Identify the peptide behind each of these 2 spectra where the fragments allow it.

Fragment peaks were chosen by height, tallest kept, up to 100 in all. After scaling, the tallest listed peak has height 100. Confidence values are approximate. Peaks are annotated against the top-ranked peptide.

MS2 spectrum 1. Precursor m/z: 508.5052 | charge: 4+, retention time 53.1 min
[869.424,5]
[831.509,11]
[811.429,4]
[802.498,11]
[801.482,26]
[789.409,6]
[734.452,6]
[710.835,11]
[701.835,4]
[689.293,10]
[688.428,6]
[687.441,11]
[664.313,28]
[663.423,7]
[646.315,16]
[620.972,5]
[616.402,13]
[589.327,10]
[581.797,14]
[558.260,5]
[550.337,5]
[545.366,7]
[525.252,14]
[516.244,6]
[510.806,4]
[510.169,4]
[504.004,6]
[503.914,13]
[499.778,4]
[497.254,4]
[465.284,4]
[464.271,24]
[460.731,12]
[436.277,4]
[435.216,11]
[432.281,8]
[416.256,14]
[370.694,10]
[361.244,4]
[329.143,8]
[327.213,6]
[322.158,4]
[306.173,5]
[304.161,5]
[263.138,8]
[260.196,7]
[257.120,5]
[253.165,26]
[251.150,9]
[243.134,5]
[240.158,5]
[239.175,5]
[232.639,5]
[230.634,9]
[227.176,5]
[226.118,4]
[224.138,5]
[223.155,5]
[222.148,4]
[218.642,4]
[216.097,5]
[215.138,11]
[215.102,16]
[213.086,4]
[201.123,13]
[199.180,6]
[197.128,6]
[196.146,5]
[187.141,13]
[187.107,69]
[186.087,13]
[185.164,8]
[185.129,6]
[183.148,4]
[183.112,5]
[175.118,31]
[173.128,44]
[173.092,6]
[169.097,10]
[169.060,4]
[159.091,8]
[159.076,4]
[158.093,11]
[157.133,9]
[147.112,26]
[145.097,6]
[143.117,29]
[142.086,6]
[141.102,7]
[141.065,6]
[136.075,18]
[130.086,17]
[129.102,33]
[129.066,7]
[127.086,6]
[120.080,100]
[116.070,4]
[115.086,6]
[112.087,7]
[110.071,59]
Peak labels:
y1 +R: 175.118
y2 +E: 304.161
y3++ +R: 230.634
y7++: 460.731
y8++ +E: 525.252
y9++ +L: 581.797
y10++ +E: 646.315
y11++ +E: 710.835
y14+++ +RHF: 620.972
b2 +[+57.0215]-LR: 327.213
b3 +H: 464.271
b3++: 232.639
b4++ +F: 306.173
b5++ +E: 370.694
b6 +E: 869.424
b6++: 435.216
y1-NH3: 158.093
y4-NH3: 558.260
y8-H2O++: 516.244
y11-H2O++: 701.835
a1: 143.117
a3: 436.277
parent-H2O++++: 504.004
immonium H: 110.071
immonium R-NH3: 112.087
immonium F: 120.080
ID: [+57.0215]-LRHFEELETIMDRER
Confidence: 0.50
Other possibilities: LRH[+57.0215]FEELETIMDRER (confidence 0.30)
Localization is not certain.

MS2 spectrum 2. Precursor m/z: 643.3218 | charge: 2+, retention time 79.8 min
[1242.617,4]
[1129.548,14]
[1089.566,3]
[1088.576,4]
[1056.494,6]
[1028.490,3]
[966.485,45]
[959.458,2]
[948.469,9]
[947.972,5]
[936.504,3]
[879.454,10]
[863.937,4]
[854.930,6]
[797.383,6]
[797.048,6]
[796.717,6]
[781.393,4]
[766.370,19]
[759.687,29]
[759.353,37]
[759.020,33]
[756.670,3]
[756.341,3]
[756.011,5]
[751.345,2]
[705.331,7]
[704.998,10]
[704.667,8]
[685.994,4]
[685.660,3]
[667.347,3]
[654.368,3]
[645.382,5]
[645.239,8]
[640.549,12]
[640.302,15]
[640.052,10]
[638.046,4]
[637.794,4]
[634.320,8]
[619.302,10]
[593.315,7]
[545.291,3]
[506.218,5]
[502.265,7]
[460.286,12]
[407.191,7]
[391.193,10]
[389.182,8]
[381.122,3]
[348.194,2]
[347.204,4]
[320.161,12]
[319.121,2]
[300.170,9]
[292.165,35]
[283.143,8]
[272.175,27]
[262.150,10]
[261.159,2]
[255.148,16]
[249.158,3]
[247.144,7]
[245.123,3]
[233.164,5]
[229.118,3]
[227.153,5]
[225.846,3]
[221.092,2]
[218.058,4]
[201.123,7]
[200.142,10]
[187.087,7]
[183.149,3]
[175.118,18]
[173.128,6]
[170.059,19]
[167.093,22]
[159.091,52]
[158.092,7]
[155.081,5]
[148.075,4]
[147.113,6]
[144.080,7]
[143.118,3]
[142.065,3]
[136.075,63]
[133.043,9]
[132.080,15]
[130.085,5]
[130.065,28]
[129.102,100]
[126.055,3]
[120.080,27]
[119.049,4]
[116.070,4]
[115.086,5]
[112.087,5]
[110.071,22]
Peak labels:
y1 +R: 175.118
y2 +S: 262.150
y3 +E: 391.193
y4 +D: 506.218
y5 +L: 619.302
y6 +F: 766.370
y7 +L: 879.454
y8 +S: 966.485
y9 +Y: 1129.548
b2 +[+57.0215]-VY: 320.161
b3 +S: 407.191
b5 +LF: 667.347
y1-NH3: 158.092
y2-NH3: 245.123
y8-H2O: 948.469
b3-H2O: 389.182
b4-H2O: 502.265
a1: 129.102
a2: 292.165
parent-H2O++: 634.320
immonium R-NH3: 112.087
immonium F: 120.080
immonium Y: 136.075
ID: [+57.0215]-VYSLFLDESR
Confidence: 0.80
Other possibilities: -

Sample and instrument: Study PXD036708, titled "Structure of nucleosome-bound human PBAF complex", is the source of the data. Sample from Homo sapiens. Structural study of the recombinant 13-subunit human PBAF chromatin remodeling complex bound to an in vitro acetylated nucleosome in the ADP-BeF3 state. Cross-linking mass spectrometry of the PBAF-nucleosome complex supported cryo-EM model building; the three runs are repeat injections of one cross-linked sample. Sample conditions: strain: Expi293F; material: purified recombinant PBAF complex bound to acetylated nucleosome; treatment: DSS cross-linking with ADP-BeF3. Proteins were proteolysed with trypsin. The spectra come from Q Exactive, and fragmentation was by HCD.